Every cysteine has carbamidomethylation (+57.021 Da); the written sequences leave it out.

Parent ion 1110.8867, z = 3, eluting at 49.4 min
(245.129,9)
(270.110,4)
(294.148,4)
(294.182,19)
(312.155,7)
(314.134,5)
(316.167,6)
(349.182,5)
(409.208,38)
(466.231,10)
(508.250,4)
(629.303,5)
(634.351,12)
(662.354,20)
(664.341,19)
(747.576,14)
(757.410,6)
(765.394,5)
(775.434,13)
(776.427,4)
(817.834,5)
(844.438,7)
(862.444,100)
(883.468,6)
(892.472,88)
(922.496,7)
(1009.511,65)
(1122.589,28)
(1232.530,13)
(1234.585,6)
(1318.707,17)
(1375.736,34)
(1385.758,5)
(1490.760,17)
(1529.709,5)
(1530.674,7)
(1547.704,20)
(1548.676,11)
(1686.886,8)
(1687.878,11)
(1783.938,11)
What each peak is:
862.444	y(8)
892.472	y(17)(2+)
1009.511	y(9)
409.208	internal PPVD
1375.736	y(13)
1122.589	y(10)
1547.704	b(15)
664.341	y(6)
294.182	internal PPV
1490.760	y(14)
1318.707	y(12)
1232.530	b(12)
1783.938	y(17)
1687.878	y(16)+i
466.231	internal PPVDG
245.129	y(2)-17
1686.886	y(16)
312.155	internal PVD
844.438	y(8)-18
1530.674	b(15)-17
316.167	internal PFA
883.468	y(17)-18(2+)
765.394	y(7)
314.134	internal PTD
1529.709	b(15)-18
349.182	y(3)
270.110	internal DGP
Potential peptides:
  GVGLDFSENPTDPFAPPVDGPVLFPTPAFSSR | 0.90
PTMs: none
Formula: C154H224N36O47
Backbone bonds with an ion: 12 of 31
Source protein: Alpha-galactosidase (BN1205_058220, B9QIJ3)
Stretches of unproven order: G1-D12, P13-A15, P17-V18, P21-V22, P27-F29, S30-R32

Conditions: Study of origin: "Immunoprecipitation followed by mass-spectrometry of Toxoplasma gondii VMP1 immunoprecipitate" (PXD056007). Material from Toxoplasma gondii RH was analysed. Sample conditions: strain: RH TIR1; material: tachyzoites grown in human foreskin fibroblasts; genotype: parental (RHTIR1); treatment: no auxin (IAA); time: 48 h post-infection; extract: anti-HA immunoprecipitate. Proteins were subjected to digestion with trypsin. Spectra were recorded on Q Exactive HF using HCD fragmentation.